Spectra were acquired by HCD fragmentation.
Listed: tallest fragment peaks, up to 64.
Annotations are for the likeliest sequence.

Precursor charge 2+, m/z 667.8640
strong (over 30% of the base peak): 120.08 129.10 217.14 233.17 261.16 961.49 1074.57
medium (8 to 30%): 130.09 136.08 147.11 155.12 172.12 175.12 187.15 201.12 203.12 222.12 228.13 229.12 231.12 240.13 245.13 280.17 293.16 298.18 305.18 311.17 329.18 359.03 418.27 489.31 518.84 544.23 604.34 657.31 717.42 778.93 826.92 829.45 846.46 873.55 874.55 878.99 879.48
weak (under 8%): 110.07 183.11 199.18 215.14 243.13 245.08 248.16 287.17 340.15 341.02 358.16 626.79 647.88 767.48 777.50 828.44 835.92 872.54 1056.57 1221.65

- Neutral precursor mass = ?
  Neutral mass: 1333.713 Da; formula: (m/z − 1.00728) × 2.

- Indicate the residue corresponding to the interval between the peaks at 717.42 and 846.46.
  Peak-to-peak difference 129.04; matches glutamate (E), residue mass 129.04.

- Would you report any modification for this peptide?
  None.

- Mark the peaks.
  147.11 y_1
248.16 y_2
305.18 y_3
418.27 y_4
489.31 y_5
604.34 y_6
717.42 y_7
846.46 y_8
961.49 y_9
1074.57 y_10
1221.65 y_11
261.16 b_2
129.10 y_1-H2O
130.09 y_1-NH3
287.17 y_3-H2O
828.44 y_8-H2O
1056.57 y_10-H2O
233.17 a_2
201.12 internal-ID-CO
215.14 internal-EL-CO
229.12 internal-ID
243.13 internal-EL
245.08 internal-DE
340.15 internal-IDE-H2O
358.16 internal-IDE
120.08 Imm-F

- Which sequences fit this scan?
    IFIDELDAIGTK (99%)

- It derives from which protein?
  26S proteasome regulatory subunit 6A (PSMC3, P17980), residues 283 to 294.

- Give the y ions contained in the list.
  y1, y2, y3, y4, y5, y6, y7, y8, y9, y10 and y11.

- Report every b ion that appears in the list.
  b2.